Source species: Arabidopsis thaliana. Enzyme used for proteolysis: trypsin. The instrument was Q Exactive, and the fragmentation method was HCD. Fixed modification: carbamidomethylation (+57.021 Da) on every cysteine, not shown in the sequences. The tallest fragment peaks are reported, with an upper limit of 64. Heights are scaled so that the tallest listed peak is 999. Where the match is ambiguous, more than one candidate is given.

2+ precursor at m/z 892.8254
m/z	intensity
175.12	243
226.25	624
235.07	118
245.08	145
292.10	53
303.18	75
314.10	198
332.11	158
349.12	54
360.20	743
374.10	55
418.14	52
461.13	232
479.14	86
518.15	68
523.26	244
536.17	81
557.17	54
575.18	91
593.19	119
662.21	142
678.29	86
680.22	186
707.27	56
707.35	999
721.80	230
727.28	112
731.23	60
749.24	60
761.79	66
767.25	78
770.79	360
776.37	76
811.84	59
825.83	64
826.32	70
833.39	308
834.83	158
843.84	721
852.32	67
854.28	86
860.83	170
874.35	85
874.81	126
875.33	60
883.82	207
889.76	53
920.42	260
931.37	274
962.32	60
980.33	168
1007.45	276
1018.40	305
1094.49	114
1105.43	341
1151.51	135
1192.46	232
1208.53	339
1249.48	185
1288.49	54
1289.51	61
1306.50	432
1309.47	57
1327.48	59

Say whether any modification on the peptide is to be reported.
Affirmative: oxidation on M4 and phosphorylation on S11.

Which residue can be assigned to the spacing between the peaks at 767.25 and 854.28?
The gap equals 87.03 and corresponds to serine (S), which has a residue mass of 87.03.

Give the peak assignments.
[(175.12, "y1+"), (303.18, "y2+"), (360.20, "y3+"), (523.26, "y4+"), (707.35, "y6+"), (874.35, "y7+"), (931.37, "y8+"), (1018.40, "y9+"), (1105.43, "y10+"), (1192.46, "y11+"), (1249.48, "y12+"), (1306.50, "y13+"), (727.28, "y14++"), (770.79, "y15++"), (245.08, "b2+"), (332.11, "b3+"), (479.14, "b4+"), (536.17, "b5+"), (593.19, "b6+"), (680.22, "b7+"), (767.25, "b8+"), (854.28, "b9+"), (776.37, "y7-H3PO4+"), (833.39, "y8-H3PO4+"), (920.42, "y9-H3PO4+"), (1007.45, "y10-H3PO4+"), (1094.49, "y11-H3PO4+"), (1151.51, "y12-H3PO4+"), (1208.53, "y13-H3PO4+"), (1288.49, "y13-H2O+"), (678.29, "y14-H3PO4++"), (721.80, "y15-H3PO4++"), (761.79, "y15-H2O++"), (314.10, "b3-H2O+"), (461.13, "b4-H2O+"), (518.15, "b5-H2O+"), (575.18, "b6-H2O+"), (662.21, "b7-H2O+"), (749.24, "b8-H2O+"), (980.33, "b11-H3PO4+"), (1327.48, "b14-H3PO4+"), (843.84, "parent-H3PO4++"), (860.83, "parent-CH4SO++"), (883.82, "parent-H2O++"), (235.07, "int(SM[Oxidation])"), (292.10, "int(SM[Oxidation]G)"), (349.12, "int(SM[Oxidation]GG)"), (1289.51, "y13-H2O+ 13C")]

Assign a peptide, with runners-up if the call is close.
- DESM[Oxidation]GGSSSGS[Phospho]PSYGQR	99%

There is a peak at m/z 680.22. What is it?
m/z 680.22 is b7+: the first 7 residues (DESMGGS), charge 1+.

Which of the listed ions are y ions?
y1, y2, y3, y4, y6, y7, y8, y9, y10, y11, y12, y13, y14 and y15.

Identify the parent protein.
Exocyst subunit Exo70 family protein (EXO70F1, F4K8Y6), residues 564 to 580 (other genes whose proteins hold it: 4).

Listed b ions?
b2, b3, b4, b5, b6, b7, b8 and b9.